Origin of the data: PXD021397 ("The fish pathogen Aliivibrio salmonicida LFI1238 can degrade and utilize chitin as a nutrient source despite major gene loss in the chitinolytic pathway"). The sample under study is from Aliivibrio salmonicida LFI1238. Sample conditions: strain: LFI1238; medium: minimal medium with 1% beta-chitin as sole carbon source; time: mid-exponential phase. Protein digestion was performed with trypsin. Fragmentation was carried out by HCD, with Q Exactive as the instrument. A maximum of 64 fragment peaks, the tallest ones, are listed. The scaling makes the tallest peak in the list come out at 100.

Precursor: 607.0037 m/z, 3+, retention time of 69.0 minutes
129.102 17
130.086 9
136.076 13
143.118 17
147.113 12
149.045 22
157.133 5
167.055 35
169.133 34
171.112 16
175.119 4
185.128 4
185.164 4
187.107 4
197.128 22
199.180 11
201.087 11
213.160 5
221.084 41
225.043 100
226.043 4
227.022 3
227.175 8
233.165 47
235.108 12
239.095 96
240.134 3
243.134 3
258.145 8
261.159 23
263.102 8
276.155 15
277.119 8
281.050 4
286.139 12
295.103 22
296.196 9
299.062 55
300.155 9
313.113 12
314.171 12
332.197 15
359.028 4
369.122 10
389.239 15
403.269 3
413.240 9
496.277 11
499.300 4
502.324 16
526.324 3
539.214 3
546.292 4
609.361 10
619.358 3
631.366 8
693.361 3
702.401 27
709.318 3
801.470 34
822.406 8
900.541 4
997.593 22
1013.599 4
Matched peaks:
ion	m/z
y_1-H2O	129.102
y_1-NH3	130.086
y_1	147.113
a_2	233.165
y_2-H2O	258.145
b_2	261.159
y_2	276.155
AVD internal	286.139
PVV internal	296.196
VAE internal	300.155
AEI internal	314.171
b_3	332.197
y_3	389.239
VAEI internal	413.240
PVVAE internal	496.277
y_9++	499.300
y_4	502.324
b_5	546.292
PVVAEI internal	609.361
y_5	631.366
b_6	693.361
y_6	702.401
y_7	801.470
b_7	822.406
y_8	900.541
y_9	997.593
Call: FIAVDFEPVVAEILEK
Reliability: confident, 99%
PTMs: none; Theoretical neutral mass: 1817.9815 Da; Error: +4.3 ppm; Cleavages seen: 13 of 15; From protein: tRNA sulfurtransferase (thiI, B6EIB2); Protein positions: 239-254; Precursor neutral mass: 1817.989 Da; Order not shown by the fragments: F1-I2, V4-D5